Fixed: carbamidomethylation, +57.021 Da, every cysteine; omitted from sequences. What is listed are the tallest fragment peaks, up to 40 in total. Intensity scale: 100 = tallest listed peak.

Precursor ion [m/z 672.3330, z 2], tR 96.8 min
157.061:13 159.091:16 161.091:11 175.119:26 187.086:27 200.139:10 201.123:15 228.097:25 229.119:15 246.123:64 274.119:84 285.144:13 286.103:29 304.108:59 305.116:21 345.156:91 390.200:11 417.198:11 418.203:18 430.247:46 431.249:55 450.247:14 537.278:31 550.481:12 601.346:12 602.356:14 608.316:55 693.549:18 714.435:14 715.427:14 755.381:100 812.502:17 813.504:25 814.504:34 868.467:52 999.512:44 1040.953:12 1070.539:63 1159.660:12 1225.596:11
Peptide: SWAMLFASAGFR
Match confidence: high, 99%
Error: +1.7 ppm | Matched intensity: 53% | Cleavages seen: 8 of 11 | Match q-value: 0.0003 | Precursor neutral mass: 1342.651 Da
Ions assigned:
157.061 13 ?
159.091 16 Imm-W
161.091 11 ?
175.119 26 y1
187.086 27 ?
200.139 10 ?
201.123 15 ?
228.097 25 ?
229.119 15 ?
246.123 64 a2
274.119 84 b2
285.144 13 ?
286.103 29 ?
304.108 59 ?
305.116 21 ?
345.156 91 b3
390.200 11 ?
417.198 11 ?
418.203 18 ?
430.247 46 ?
431.249 55 ?
450.247 14 y4
537.278 31 y5
550.481 12 ?
601.346 12 ?
602.356 14 ?
608.316 55 y6
693.549 18 ?
714.435 14 ?
715.427 14 ?
755.381 100 y7
812.502 17 ?
813.504 25 ?
814.504 34 ?
868.467 52 y8
999.512 44 y9
1040.953 12 ?
1070.539 63 y10
1159.660 12 ?
1225.596 11 ?

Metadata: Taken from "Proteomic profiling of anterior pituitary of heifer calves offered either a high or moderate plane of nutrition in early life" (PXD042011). Sample: Bos taurus. The sample: material: anterior pituitary; time: 21 weeks of age. The protein sample was treated with trypsin for digestion. MS/MS on Q Exactive HF, fragmentation by HCD.